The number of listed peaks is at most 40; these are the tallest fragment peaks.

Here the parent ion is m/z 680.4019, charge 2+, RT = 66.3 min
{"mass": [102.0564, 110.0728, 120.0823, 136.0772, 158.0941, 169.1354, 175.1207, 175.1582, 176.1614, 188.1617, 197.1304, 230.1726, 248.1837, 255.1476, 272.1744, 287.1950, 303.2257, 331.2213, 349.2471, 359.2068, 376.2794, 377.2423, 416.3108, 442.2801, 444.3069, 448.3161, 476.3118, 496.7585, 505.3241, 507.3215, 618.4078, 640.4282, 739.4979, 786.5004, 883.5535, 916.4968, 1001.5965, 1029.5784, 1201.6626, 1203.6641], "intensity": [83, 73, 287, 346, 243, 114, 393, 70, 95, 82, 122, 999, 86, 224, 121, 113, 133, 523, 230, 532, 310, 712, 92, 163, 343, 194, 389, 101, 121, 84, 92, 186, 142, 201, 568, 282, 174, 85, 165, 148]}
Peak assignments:
ion	m/z
y1 +R	175.1207
y2 +P	272.1744
y3 +S	359.2068
y8	916.4968
y9 +L	1029.5784
b1 +[+229.1629]-T	331.2213
b2 +L	444.3069
b4 +PV	640.4282
b5 +V	739.4979
b7 +FD	1001.5965
y1-NH3	158.0941
y2-NH3	255.1476
a1	303.2257
a2	416.3108
imm(F)	120.0823
cleaved tag	230.1726
Best candidate: [+229.1629]-TLPVVFDSPR
Confidence: 0.99
Close rivals: none found
Mods: a TMT 6/10/11-plex tag on the N-terminus
Calculated monoisotopic mass: 1358.7761 Da
Precursor mass error: +9.7 ppm
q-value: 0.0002
Observed mass: 1358.789 Da
Order not shown by the fragments: P3-V4, F6-D7

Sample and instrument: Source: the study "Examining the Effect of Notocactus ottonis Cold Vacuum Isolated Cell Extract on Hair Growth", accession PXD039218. Sample details: organism: Mus musculus; material: skin; treatment: vehicle (propylene glycol, ethanol, water); time: 1 week; fraction: 4. The digesting enzyme was trypsin. These are HCD spectra acquired on Q Exactive.